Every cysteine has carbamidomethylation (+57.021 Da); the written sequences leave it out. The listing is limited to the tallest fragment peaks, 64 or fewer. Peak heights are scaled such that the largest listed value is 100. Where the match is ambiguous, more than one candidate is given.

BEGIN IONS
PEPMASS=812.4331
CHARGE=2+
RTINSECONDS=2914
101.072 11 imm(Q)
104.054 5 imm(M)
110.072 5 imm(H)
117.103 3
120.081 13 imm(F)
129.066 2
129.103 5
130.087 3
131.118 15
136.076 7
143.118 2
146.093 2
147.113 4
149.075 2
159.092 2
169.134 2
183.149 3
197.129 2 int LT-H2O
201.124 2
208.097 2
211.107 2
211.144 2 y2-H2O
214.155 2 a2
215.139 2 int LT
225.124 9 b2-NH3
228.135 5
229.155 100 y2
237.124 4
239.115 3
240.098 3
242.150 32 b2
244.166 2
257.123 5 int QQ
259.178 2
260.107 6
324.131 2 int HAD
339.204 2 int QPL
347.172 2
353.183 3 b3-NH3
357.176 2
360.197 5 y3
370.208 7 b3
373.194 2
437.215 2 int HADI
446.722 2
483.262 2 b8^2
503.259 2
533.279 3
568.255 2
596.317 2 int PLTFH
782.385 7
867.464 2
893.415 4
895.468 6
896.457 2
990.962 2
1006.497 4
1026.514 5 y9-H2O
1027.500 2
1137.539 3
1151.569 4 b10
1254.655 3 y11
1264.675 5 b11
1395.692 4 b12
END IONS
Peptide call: LQQPLTFHADIMPL - fair, 75%
Measured neutral mass: 1622.852 Da

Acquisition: This sample is of Salmo salar origin. Naive Atlantic salmon were challenged with the amoeba Paramoeba perurans, the cause of amoebic gill disease, and gill and serum were sampled from unchallenged controls and at 2, 3, 4, 7, 9, 11 and 14 days post-inoculation (four fish per timepoint). Label-free proteomics compared each timepoint with naive controls to characterise the early host immune response. This deposit holds serum runs only. Protease: trypsin. Instrument: Q Exactive; fragmentation: HCD.